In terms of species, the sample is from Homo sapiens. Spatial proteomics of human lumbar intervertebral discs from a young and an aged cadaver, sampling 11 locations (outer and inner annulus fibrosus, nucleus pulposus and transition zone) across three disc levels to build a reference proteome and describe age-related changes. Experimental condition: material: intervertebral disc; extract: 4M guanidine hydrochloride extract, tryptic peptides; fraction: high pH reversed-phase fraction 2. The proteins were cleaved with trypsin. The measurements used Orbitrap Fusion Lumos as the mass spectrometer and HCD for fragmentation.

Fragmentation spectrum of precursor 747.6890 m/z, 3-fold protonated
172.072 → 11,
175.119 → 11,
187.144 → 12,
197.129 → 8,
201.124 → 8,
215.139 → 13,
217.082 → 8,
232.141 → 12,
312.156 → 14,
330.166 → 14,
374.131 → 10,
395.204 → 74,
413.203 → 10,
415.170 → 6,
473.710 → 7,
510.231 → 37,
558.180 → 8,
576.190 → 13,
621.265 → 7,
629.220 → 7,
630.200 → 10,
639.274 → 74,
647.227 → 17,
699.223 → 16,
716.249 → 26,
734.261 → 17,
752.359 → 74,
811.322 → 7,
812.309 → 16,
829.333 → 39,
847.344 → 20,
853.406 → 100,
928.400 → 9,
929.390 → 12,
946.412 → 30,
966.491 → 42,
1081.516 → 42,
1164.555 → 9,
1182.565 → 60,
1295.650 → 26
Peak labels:
172.072 b(2)
175.119 y(1)
187.144 int. IT-CO
197.129 int. IT-H2O
201.124 int. SL
215.139 int. IT
217.082 int. TD
232.141 y(2)
312.156 int. ITD-H2O
330.166 int. ITD
374.131 b(4)
395.204 y(3)
510.231 y(4)
558.180 b(6)-H2O
576.190 b(6)
621.265 y(5)-H2O
629.220 b(7)-H2O
639.274 y(5)
647.227 b(7)
716.249 b(8)-H2O
734.261 b(8)
752.359 y(6)
829.333 b(9)-H2O
847.344 b(9)
853.406 y(7)
928.400 b(10)-H2O
946.412 b(10)
966.491 y(8)
1081.516 y(9)
1164.555 y(10)-H2O
1182.565 y(10)
1295.650 y(11)
Peptide: (+57.02)-GGSDSDASLVITDLTLEDYGR (speculative, 30%); alternatively GGSD(+57.02)SDASLVITDLTLEDYGR (speculative, 5%)